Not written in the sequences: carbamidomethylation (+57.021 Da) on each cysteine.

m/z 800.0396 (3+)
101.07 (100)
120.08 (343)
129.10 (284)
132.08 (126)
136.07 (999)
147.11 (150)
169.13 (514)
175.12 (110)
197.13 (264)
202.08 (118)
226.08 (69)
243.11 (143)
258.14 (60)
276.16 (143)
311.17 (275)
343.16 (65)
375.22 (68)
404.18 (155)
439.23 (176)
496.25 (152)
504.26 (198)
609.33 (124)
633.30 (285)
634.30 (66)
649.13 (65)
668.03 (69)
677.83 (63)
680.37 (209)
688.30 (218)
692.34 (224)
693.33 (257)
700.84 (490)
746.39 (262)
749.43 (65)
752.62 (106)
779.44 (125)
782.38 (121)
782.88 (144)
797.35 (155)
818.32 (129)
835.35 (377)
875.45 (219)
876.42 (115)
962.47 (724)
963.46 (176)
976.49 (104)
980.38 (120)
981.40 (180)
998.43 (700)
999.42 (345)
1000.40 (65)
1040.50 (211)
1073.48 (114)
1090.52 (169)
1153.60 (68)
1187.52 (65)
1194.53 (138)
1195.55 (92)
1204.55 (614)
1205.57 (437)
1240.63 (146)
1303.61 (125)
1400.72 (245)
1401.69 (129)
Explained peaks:
m/z 147.11: y1 +K
m/z 276.16: y2 +E
m/z 375.22: y3 +V
m/z 504.26: y4 +E
m/z 633.30: y5 +E
m/z 746.39: y6 +I
m/z 875.45: y7 +E
m/z 962.47: y8 +S
m/z 1090.52: y9 +Q
m/z 1204.55: y10 +N
m/z 1303.61: y11 +V
m/z 700.84: y12²⁺ +P
m/z 782.38: y13²⁺ +Y
m/z 202.08: b2 +SN
m/z 688.30: b6
m/z 835.35: b7 +F
m/z 998.43: b8 +Y
m/z 1194.53: b10 +PV
m/z 129.10: y1-H2O
m/z 258.14: y2-H2O
m/z 692.34: y12-NH3²⁺
m/z 818.32: b7-NH3
m/z 981.40: b8-NH3
m/z 169.13: int PV-CO
m/z 197.13: int PV
m/z 243.11: int NQ
m/z 311.17: int PVN
m/z 439.23: int PVNQ
m/z 101.07: Imm-Q
m/z 120.08: Imm-F
m/z 136.07: Imm-Y
m/z 782.88: y13²⁺ 13C
Match: SNKENDFYPVNQSEIEEVEK (prob. 99%)
Chemical formula: C103H156N26O40; Calculated monoisotopic mass: 2397.0972 Da; Precursor mass error: -0.1 ppm; Share of listed intensity explained: 67%; Source protein: Immunity protein YxxD (yxxD, P40737); Precursor neutral mass: 2397.097 Da

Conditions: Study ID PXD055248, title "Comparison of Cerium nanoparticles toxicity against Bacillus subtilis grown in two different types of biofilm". Material from Bacillus subtilis was analysed. Cell pellets lysed in urea/CTAB buffer, proteins embedded in photopolymerised polyacrylamide plugs, reduced, alkylated, in-gel trypsin digestion; nanoLC C18 (nanoACQUITY) coupled to Q Exactive Plus, positive mode, top-10 data-dependent HCD. Sample details: strain: NCIB3610. The protease here was trypsin.